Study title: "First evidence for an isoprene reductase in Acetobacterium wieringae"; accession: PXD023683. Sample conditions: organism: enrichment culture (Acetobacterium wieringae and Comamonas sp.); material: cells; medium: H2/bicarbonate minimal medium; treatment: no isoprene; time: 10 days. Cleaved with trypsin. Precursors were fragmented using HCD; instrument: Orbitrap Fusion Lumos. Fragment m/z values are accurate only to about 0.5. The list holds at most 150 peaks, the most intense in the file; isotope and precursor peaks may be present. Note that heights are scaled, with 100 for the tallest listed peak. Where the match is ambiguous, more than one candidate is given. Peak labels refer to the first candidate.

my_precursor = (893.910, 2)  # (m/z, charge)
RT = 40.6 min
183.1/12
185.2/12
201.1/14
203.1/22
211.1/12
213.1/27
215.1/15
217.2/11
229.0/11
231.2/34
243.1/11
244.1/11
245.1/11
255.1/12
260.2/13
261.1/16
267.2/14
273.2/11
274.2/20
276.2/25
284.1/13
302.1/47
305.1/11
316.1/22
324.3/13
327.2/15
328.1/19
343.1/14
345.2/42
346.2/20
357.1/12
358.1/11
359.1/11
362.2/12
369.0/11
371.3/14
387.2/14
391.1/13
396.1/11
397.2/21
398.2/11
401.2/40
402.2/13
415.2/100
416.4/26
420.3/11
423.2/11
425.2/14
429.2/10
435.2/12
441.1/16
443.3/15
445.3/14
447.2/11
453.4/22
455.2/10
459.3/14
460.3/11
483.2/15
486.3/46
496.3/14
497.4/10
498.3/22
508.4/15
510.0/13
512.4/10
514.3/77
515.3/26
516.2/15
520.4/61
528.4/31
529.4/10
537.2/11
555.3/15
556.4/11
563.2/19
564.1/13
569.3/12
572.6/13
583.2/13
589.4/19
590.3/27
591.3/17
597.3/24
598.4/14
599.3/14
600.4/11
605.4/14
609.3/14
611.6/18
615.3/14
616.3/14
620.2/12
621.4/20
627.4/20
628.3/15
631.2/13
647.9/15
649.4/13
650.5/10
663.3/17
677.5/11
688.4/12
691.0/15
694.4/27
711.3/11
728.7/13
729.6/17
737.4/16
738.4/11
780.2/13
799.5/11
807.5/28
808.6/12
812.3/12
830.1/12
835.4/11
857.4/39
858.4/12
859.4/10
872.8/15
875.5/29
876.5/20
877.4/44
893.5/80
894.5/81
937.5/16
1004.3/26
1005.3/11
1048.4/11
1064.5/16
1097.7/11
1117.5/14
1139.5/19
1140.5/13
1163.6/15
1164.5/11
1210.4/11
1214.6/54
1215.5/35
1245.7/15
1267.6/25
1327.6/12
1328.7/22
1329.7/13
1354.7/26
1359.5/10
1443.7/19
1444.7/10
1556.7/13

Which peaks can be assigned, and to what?
| m/z | ion |
|---|---|
| 276.2 | y2 +TR |
| 563.2 | y5 +GDD |
| 694.4 | y6 +M |
| 857.4 | y7 +Y |
| 1004.3 | y8 +F |
| 1117.5 | y9 +L |
| 1214.6 | y10 +P |
| 1328.7 | y11 +N |
| 1443.7 | y12 +D |
| 1556.7 | y13 +I |
| 231.2 | b2 +MV |
| 459.3 | b4 +ID |
| 213.1 | b2-H2O |
| 555.3 | b5-H2O |
| 203.1 | a2 |
| 858.4 | y7 13C |
| 1005.3 | y8 13C |
| 1215.5 | y10 13C |
| 1329.7 | y11 13C |
| 1444.7 | y12 13C |

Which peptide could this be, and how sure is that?
- MVIDNPLFYMGDDTR [99%]

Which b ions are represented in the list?
b2 and b4.

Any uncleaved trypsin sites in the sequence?
No site was missed.

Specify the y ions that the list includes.
y2, y5, y6, y7, y8, y9, y10, y11, y12 and y13.

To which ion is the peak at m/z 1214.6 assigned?
The ion at m/z 1214.6 is y10, corresponding to the last 10 residues (PLFYMGDDTR), charge 1+.